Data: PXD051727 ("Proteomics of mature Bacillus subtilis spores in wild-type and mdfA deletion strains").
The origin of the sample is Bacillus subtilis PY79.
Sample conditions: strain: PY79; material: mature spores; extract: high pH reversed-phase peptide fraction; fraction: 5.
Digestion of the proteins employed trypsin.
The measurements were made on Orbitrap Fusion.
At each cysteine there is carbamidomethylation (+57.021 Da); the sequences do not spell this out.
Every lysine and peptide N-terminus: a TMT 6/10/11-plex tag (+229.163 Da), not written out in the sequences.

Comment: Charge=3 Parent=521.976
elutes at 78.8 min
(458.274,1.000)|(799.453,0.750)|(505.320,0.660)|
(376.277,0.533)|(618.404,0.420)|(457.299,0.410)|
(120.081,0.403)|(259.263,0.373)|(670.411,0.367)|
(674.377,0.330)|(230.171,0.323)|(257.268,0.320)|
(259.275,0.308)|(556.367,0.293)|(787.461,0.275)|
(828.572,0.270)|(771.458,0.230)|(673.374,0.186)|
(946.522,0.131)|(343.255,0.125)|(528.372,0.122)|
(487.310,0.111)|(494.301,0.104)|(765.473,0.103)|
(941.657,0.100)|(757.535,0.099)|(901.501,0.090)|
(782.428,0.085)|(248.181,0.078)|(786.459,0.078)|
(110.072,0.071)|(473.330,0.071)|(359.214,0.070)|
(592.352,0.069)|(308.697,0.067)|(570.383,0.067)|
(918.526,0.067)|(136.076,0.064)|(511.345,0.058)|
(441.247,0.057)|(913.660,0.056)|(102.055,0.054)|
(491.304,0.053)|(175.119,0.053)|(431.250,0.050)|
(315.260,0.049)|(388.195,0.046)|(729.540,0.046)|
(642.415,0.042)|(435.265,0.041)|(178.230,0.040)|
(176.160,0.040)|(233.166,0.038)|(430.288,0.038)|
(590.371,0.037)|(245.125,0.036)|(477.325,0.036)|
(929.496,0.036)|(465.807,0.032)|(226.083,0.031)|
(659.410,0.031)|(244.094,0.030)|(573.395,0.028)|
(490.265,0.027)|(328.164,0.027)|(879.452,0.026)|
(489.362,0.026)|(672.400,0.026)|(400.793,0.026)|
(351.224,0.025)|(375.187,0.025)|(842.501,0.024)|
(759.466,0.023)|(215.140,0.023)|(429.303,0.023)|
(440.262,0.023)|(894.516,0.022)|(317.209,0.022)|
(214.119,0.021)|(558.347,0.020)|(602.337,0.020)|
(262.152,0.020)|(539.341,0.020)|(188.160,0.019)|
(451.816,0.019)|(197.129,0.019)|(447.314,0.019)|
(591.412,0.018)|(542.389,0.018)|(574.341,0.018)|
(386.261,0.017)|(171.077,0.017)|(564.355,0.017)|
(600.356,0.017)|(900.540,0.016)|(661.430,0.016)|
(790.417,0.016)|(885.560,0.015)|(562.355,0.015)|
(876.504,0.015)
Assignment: INVNEFLEK (prob. 0.99)
Formula: C66[13C]8H120N14[15N]2O20
Calculated monoisotopic mass: 1562.9074 Da
Intensity explained: 50%
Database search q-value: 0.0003
Source protein: Sensor histidine kinase ResE (resE, P35164)
Protein positions: 440-448
Protein's organism: Bacillus subtilis
Order not fixed by the main ion series: none
Interpreted peaks: 102.055 [imm. E] | 120.081 [imm. F] | 214.119 [int(NV)] | 226.083 [int(NE-H2O)] | 230.171 [intact tag] | 244.094 [int(NE)] | 315.260 [a1] | 328.164 [int(NVN)] | 343.255 [b1] | 376.277 [y1] | 429.303 [a2] | 457.299 [b2] | 487.310 [y2-H2O] | 505.320 [y2] | 528.372 [a3] | 539.341 [b3-NH3] | 556.367 [b3] | 602.337 [y8-H2O²⁺] | 618.404 [y3] | 642.415 [a4] | 670.411 [b4] | 765.473 [y4] | 771.458 [a5] | 782.428 [b5-NH3] | 799.453 [b5] | 876.504 [y5-H2O] | 894.516 [y5] | 918.526 [a6] | 929.496 [b6-NH3] | 946.522 [b6]